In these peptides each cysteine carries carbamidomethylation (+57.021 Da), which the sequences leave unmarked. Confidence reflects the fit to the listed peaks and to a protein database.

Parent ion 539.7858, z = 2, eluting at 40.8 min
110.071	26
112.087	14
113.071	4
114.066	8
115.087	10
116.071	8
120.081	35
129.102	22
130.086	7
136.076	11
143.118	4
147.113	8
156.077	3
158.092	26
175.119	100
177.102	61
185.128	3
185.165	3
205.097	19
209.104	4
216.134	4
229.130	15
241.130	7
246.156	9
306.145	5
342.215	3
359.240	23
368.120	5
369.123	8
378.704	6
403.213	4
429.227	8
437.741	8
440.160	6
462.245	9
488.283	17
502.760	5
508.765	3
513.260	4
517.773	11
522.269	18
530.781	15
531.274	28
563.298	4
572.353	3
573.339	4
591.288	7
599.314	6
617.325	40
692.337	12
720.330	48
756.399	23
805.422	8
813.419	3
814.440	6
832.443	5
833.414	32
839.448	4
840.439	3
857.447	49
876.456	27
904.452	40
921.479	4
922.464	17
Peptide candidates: {"GFTREELAR": "99%"}
Modifications: none
Elemental formula: C46H75N15O15
Monoisotopic mass: 1077.5567 Da
Mass error: +0.3 ppm
Explained intensity: 75%
Cleavages seen: 7 of 8
Precursor neutral mass: 1077.557 Da
Residues whose order the peaks leave open: G1-F2
Annotation: 112.087: imm(R-NH3), 120.081: imm(F), 158.092: y1-NH3, 175.119: y1, 177.102: a2, 185.128: int. LA, 205.097: b2, 229.130: y2-NH3, 246.156: y2, 306.145: b3, 342.215: y3-NH3, 359.240: y3, 378.704: y6-NH3²⁺, 429.227: y7-NH3²⁺, 437.741: y7²⁺, 462.245: b4, 488.283: y4, 502.760: y8-NH3²⁺, 530.781: parent-H2O²⁺, 531.274: parent-NH3²⁺, 563.298: a5, 591.288: b5, 599.314: y5-H2O, 617.325: y5, 692.337: a6, 720.330: b6, 756.399: y6-NH3, 805.422: a7, 833.414: b7, 857.447: y7-NH3, 876.456: a8, 904.452: b8

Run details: Cleavage enzyme: trypsin. Acquisition: HCD on Orbitrap Exploris 480.